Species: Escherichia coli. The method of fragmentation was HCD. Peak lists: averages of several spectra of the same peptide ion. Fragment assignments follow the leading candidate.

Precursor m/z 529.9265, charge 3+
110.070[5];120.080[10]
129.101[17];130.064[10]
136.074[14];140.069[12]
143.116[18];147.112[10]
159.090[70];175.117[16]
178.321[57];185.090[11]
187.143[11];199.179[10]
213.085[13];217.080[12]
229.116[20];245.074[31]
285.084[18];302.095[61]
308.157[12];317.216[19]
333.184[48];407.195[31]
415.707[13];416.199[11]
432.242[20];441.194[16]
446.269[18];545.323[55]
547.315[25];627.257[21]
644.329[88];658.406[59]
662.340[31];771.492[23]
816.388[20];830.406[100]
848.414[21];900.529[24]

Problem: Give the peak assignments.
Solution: y1+ at 175.117, y3+ at 333.184, y4+ at 446.269, y5+ at 547.315, y6+ at 662.340, y7+ at 848.414, b2+ at 213.085, b4+ at 441.194, b6+ at 627.257, y6-H2O+ at 644.329, y7-H2O+ at 830.406, y7-H2O++ at 415.707, y7-NH3++ at 416.199, b3-H2O+ at 308.157, a2+ at 185.090, DT internal at 217.080, ID internal at 229.116, DE internal at 245.074, DEG internal at 302.095, imm. W at 159.090

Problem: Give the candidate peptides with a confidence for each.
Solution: E(-18.01)TIDEGLWDTLSAR - 0.99

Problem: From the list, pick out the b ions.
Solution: b2, b4 and b6.

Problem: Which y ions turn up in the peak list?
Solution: y1, y3, y4, y5, y6 and y7.

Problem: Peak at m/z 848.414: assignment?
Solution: m/z 848.414: y7+, the last 7 residues (WDTLSAR), charge 1+.